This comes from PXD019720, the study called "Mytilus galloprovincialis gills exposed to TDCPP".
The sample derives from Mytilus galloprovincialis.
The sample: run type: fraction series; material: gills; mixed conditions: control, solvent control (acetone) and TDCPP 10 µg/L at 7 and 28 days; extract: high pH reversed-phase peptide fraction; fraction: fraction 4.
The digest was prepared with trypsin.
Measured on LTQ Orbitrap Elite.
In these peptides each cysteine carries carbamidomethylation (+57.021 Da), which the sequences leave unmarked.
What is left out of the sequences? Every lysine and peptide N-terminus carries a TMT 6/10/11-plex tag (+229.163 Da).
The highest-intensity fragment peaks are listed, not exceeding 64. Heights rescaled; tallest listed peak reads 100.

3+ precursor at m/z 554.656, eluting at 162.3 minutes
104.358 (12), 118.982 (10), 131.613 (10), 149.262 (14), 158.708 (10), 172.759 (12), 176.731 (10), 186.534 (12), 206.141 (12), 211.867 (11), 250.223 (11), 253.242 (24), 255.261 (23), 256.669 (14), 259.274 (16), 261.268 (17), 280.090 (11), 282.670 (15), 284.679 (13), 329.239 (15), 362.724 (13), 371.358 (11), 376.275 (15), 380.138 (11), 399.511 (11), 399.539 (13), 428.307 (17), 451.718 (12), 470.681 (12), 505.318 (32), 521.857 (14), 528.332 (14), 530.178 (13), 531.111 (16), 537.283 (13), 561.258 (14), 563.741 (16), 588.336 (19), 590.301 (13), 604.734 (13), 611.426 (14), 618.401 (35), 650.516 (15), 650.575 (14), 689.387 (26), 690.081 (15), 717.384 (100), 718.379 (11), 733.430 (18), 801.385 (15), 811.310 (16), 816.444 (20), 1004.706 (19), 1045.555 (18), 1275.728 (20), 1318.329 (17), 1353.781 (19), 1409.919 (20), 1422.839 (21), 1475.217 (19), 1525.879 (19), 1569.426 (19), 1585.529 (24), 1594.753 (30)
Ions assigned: {"y1+": 376.28, "y2+": 505.32, "y3+": 618.40, "y4+": 733.43, "b1+": 329.24, "b2+": 428.31, "b3+": 588.34, "b4+": 717.38, "b5+": 816.44, "a4+": 689.39}
Proposed peptide: VVCEVLDLEK, probability 99%
Chemical formula: C68[13C]8H130N14[15N]2O22S | Monoisotopic mass: 1660.9475 Da | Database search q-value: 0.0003 | Species: Mytilus galloprovincialis | Precursor neutral mass: 1660.946 Da | Stretches of unproven order: none